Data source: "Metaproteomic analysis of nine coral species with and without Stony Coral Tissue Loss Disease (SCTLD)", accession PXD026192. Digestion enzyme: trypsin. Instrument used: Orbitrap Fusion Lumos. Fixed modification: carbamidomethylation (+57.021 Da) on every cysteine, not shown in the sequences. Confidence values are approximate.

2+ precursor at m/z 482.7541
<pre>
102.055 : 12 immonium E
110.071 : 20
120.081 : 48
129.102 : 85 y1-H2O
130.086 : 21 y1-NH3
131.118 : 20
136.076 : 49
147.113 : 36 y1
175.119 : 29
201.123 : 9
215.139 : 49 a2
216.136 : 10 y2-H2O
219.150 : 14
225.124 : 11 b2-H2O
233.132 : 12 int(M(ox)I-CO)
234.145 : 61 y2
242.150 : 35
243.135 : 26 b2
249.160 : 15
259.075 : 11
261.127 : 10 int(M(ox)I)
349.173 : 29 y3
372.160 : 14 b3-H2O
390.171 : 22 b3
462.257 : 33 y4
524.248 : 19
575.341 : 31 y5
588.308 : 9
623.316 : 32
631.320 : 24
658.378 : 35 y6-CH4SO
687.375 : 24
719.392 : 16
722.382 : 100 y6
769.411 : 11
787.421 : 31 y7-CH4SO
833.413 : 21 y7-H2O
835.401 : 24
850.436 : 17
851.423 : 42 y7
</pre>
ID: IEM(ox)ILDSK [99%]
Modifications: oxidation on M3
Chemical formula: C41H73N9O15S
Theoretical neutral mass: 963.4947 Da
Precursor mass error: -1.1 ppm
Bond coverage: 7 of 7
Neutral mass: 963.494 Da
Order not shown by the fragments: none